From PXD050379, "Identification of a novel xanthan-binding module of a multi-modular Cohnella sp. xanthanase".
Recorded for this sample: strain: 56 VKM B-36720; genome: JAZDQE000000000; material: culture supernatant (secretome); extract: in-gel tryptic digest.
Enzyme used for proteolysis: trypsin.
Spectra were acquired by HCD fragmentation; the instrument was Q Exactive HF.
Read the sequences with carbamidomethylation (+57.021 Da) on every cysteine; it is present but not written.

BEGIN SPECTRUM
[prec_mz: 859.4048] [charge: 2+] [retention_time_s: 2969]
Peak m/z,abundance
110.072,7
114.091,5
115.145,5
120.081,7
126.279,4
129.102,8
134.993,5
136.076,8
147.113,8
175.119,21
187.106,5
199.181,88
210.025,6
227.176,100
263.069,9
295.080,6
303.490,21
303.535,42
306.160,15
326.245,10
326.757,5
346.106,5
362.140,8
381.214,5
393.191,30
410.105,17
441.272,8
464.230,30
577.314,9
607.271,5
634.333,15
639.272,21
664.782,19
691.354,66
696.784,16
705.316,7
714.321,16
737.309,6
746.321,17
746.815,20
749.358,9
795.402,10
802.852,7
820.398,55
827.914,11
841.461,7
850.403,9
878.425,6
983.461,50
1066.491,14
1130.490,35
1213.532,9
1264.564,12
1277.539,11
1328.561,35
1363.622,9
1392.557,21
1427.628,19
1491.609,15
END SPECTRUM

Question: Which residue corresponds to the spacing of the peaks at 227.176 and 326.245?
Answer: Subtraction gives 99.069, which matches the residue mass of valine (V) (99.068).

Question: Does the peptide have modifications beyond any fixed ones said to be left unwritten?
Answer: Yes, list oxidation on M5 and oxidation on M6.

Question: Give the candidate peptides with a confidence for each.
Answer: LIVDM[Oxidation]M[Oxidation]YEGGLASMR
Match confidence: almost certain, 99%

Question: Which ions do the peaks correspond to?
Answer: y1 = 175.119, y2 = 306.160, y3 = 393.191, y4 = 464.230, y5 = 577.314, y6 = 634.333, y7 = 691.354, y8 = 820.398, y9 = 983.461, y10 = 1130.490, y11 = 1277.539, y11^2 = 639.272, y12 = 1392.557, y12^2 = 696.784, y13 = 1491.609, y13^2 = 746.321, y14^2 = 802.852, b2 = 227.176, b3 = 326.245, b4 = 441.272, y11-64 = 1213.532, y11-64^2 = 607.271, y12-64 = 1328.561, y12-64^2 = 664.782, y13-64 = 1427.628, y13-64^2 = 714.321, y13-18^2 = 737.309, a2 = 199.181, prec-18^2 = 850.403, internal-DM[Oxidation] = 263.069, internal-M[Oxidation]M[Oxidation] = 295.080, internal-VDM[Oxidation] = 362.140, internal-DM[Oxidation]M[Oxidation] = 410.105, immonium Y = 136.076

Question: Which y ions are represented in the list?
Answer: y1, y2, y3, y4, y5, y6, y7, y8, y9, y10, y11, y12, y13 and y14.

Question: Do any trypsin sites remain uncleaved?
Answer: It has none.

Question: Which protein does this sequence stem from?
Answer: Ketol-acid reductoisomerase (NADP(+)) (ilvC, A0ABT6TK08, Cohnella hashimotonis), residues 234 to 248.